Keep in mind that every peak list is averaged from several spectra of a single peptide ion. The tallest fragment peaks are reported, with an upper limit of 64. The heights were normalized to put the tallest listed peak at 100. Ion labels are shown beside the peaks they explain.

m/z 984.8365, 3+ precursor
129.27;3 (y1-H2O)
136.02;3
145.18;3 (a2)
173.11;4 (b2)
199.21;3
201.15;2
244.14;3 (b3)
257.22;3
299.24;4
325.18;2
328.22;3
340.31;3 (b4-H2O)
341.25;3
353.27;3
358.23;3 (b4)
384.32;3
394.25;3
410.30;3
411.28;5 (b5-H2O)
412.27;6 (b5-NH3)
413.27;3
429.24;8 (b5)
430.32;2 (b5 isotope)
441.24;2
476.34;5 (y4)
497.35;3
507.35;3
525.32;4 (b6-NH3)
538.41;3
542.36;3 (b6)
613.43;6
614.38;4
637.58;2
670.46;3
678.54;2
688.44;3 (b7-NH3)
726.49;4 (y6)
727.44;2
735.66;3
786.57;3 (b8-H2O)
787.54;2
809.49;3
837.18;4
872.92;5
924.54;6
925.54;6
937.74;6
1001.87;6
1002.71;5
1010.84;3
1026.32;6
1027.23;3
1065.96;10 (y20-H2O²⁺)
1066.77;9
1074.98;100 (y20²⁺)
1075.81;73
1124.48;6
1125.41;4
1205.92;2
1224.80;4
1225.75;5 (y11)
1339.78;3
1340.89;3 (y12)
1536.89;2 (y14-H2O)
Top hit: TAANAIYVPPSQQGTIDLQ[Deamidated]SGILHAEEK, probability 0.40; or TAANAIYVPPSQ[Deamidated]QGTIDLQSGILHAEEK, probability 0.30; or TAANAIYVPPSQQ[Deamidated]GTIDLQSGILHAEEK, probability 0.25
These differ only in where the modification sits.

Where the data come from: Sample species: Zea mays. The method of fragmentation was HCD. Fragment masses are of low resolution, good to about 0.5 m/z.